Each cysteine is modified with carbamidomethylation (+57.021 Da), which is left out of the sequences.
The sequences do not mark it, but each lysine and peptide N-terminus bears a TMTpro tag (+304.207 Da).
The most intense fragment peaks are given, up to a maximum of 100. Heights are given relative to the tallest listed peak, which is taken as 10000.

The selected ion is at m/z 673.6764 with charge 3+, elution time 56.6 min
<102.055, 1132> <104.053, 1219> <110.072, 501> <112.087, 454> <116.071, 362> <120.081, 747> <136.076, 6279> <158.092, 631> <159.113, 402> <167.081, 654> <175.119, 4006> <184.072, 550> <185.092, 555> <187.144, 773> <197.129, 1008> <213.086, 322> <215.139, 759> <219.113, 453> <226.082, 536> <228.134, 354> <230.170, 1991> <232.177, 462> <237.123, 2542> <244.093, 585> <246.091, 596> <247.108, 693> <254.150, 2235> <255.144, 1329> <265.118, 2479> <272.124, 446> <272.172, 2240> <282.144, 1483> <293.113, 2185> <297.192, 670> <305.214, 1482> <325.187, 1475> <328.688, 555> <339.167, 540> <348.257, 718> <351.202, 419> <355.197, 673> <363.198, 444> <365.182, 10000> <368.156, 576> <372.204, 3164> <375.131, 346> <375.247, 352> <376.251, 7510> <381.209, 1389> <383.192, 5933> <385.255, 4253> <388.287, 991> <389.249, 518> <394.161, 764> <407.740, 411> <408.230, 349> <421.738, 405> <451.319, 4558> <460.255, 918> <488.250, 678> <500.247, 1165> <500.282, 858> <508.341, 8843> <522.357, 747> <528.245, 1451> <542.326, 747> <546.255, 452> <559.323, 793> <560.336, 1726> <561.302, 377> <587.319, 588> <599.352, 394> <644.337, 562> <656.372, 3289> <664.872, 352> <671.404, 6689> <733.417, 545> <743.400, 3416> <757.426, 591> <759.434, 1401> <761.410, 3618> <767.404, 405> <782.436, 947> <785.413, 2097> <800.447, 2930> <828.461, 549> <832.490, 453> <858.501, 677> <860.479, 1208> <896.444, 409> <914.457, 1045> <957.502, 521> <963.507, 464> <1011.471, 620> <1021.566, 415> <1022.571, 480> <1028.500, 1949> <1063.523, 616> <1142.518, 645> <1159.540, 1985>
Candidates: {"APSNSVMNEEGVDLPR": "very strong, 99%"}
Modifications: only the fixed ones | Elemental formula: C78[13C]7H140N22[15N]2O30S | Precursor error: +0.5 ppm | Cleavages seen: 13 of 15 | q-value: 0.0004 | Observed mass: 2018.007 Da | Stretches of unproven order: P2-S3, N4-S5
Explained peaks:
175.119	y1 +R
272.172	y2 +P
385.255	y3 +L
500.282	y4 +D
599.352	y5 +V
656.372	y6 +G
328.688	y6++
785.413	y7 +E
914.457	y8 +E
1028.500	y9 +N
1159.540	y10 +M
376.251	b1 +A
560.336	b3 +PS
761.410	b5 +NS
860.479	b6 +V
158.092	y1-NH3
255.144	y2-NH3
767.404	y7-H2O
896.444	y8-H2O
1011.471	y9-NH3
1142.518	y10-NH3
542.326	b3-H2O
743.400	b5-H2O
348.257	a1
733.417	a5
832.490	a6
272.124	internal GVD
375.131	internal MNE
102.055	Imm-E
104.053	Imm-M
112.087	Imm-R-NH3
305.214	intact tag

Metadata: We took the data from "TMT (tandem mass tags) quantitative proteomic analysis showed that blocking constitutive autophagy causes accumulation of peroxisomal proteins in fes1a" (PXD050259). The biological material was derived from Arabidopsis thaliana. The proteins underwent trypsin digestion. Which instrument and fragmentation? Q Exactive HF and HCD.